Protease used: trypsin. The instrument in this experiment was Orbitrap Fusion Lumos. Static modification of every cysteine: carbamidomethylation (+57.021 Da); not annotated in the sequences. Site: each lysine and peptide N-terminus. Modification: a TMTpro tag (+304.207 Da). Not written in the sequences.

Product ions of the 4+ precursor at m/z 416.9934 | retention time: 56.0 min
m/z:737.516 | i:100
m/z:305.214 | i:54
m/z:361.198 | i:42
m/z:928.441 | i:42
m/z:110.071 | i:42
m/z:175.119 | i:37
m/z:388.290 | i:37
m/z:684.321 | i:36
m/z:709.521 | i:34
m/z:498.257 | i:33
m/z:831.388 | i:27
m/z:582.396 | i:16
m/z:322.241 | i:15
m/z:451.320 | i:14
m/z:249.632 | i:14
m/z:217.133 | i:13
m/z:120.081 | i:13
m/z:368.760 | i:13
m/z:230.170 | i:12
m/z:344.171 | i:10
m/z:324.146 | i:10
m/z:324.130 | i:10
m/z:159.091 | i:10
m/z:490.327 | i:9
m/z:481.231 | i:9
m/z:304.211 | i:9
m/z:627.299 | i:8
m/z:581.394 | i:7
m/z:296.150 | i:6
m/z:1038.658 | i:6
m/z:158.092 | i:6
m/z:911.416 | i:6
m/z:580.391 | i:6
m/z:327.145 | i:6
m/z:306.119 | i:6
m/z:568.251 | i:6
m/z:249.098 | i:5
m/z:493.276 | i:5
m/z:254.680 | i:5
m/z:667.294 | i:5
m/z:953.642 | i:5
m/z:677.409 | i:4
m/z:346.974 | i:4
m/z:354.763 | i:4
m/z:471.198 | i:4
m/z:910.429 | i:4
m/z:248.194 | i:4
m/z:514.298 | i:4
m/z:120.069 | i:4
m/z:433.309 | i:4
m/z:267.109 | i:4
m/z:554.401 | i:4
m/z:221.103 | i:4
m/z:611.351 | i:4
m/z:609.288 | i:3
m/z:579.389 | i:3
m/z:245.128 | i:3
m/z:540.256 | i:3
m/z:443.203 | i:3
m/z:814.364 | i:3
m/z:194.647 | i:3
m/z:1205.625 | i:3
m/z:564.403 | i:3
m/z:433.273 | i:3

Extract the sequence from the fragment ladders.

The precursor has m/z 416.9934 and charge 4+, which gives a neutral mass of 1663.944 Da.

Take water plus a proton (19.018) as the start and read the y series from the C-terminus:
y1 175.119: +156.101 = R
y2 361.198: +186.079 = W
y3 498.257: +137.059 = H
y4 627.299: +129.042 = E
y5 684.321: +57.022 = G
y6 831.388: +147.067 = F
y7 928.441: +97.053 = P
Final y -> MH+: 736.51 = K(+304.21) with the terminal +304.21

b series from the N-terminal end, starting value H+ (1.007):
b1 737.516: +736.509 = K(+304.21) with the terminal +304.21
b? 1038.658: +301.142 = an unassigned stretch

KPFGEHWR is the matched peptide, and its calculated mass is 1663.944 Da.

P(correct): 0.99
Marked peaks: 737.516 [b1]; 305.214 [tag ion]; 361.198 [y2]; 928.441 [y7]; 110.071 [imm H]; 175.119 [y1]; 684.321 [y5]; 709.521 [a1]; 498.257 [y3]; 831.388 [y6]; 249.632 [y3++]; 217.133 [PF-CO internal]; 120.081 [imm F]; 344.171 [y2-NH3]; 324.146 [HW internal]; 324.130 [GEH internal]; 159.091 [imm W]; 481.231 [y3-NH3]; 627.299 [y4]; 296.150 [HW-CO internal]; 1038.658 [b4]; 158.092 [y1-NH3]; 911.416 [y7-NH3]; 306.119 [GEH-H2O internal]; 568.251 [PFGEH internal]; 249.098 [EH-H2O internal]; 667.294 [y5-NH3]; 953.642 [a3]; 471.198 [FGEH internal]; 910.429 [y7-H2O]; 267.109 [EH internal]; 609.288 [y4-H2O]; 245.128 [PF internal]; 814.364 [y6-NH3]